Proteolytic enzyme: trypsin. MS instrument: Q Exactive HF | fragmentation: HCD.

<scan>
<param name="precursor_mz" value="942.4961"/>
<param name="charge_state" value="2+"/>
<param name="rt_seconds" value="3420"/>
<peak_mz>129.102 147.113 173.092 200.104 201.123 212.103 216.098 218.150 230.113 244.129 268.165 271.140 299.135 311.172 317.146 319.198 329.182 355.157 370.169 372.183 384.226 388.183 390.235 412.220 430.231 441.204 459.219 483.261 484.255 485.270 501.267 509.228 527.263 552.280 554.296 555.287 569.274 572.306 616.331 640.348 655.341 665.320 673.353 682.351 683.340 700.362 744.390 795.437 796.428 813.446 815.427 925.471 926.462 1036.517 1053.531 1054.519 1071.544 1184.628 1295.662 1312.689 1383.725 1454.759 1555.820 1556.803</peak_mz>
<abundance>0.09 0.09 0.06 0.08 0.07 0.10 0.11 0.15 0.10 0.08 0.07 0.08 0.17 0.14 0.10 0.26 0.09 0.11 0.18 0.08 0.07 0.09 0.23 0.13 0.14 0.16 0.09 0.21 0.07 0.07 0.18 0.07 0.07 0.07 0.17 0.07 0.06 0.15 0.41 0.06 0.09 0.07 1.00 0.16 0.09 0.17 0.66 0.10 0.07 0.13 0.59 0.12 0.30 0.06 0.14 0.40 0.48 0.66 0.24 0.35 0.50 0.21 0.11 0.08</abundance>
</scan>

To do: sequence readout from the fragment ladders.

The uncharged mass of the precursor at m/z 942.4961 (2+) is 1882.978 Da.

y series, C-terminal end first, starting from the mass of water plus a proton (19.018):
y1 147.113: +128.095 = K
y2 218.150: +71.037 = A
y3 319.198: +101.048 = T
y4 390.235: +71.037 = A
y6 616.331: +226.096 = possibly E + P (order not shown)
y7 673.353: +57.022 = G
y8 744.390: +71.037 = A
y9 815.427: +71.037 = A
y11 1071.544: +256.117 = tentatively Q + Q
y12 1184.628: +113.084 = L/I
y13 1312.689: +128.061 = Q
y14 1383.725: +71.036 = A
y15 1454.759: +71.034 = A
y16 1555.820: +101.061 = T
Mass difference, last y ion to MH+: 328.16 = residues not identified by this step

b series, reading in from the N-terminus, initial value a proton (1.007):
b2 201.123: +200.116 = possibly L/I + S, or T + V (order not shown)
b3 329.182: +128.059 = Q
b4 430.231: +101.049 = T
b5 501.267: +71.036 = A
b6 572.306: +71.039 = A
b7 700.362: +128.056 = Q
b8 813.446: +113.084 = L/I

That gives [200.116]QTAAQL[256.117]AAG[226.096]ATAK; these steps do not settle the rest. Leu and Ile weigh the same, so both are written L.

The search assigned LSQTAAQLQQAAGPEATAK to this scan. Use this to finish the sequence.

The gap of 200.116 is LS, calculated 200.116.
The gap of 256.117 is QQ, calculated 256.117.
The gap of 226.096 is PE, calculated 226.095.
The peptide's calculated mass is 1882.975 Da.

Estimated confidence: confident, 99%
Ions assigned:
- y1-H2O, 129.10
- y1, 147.11
- int(TA), 173.09
- int(AQ), 200.10
- b2, 201.12
- int(QT-H2O), 212.10
- int(SQ), 216.10
- y2, 218.15
- int(QT), 230.11
- int(TAA), 244.13
- int(AAQ), 271.14
- int(SQT-H2O), 299.14
- b3-H2O, 311.17
- int(SQT), 317.15
- y3, 319.20
- b3, 329.18
- int(AAQL), 384.23
- int(SQTA), 388.18
- y4, 390.24
- b4-H2O, 412.22
- b4, 430.23
- b5-H2O, 483.26
- b5, 501.27
- b6-H2O, 554.30
- b6, 572.31
- y6, 616.33
- y7-H2O, 655.34
- y7, 673.35
- b7-H2O, 682.35
- b7-NH3, 683.34
- b7, 700.36
- y8, 744.39
- b8-H2O, 795.44
- b8-NH3, 796.43
- b8, 813.45
- y9, 815.43
- y10-H2O, 925.47
- y10-NH3, 926.46
- y11-H2O, 1053.53
- y11-NH3, 1054.52
- y11, 1071.54
- y12, 1184.63
- y13-NH3, 1295.66
- y13, 1312.69
- y14, 1383.73
- y15, 1454.76
- y16, 1555.82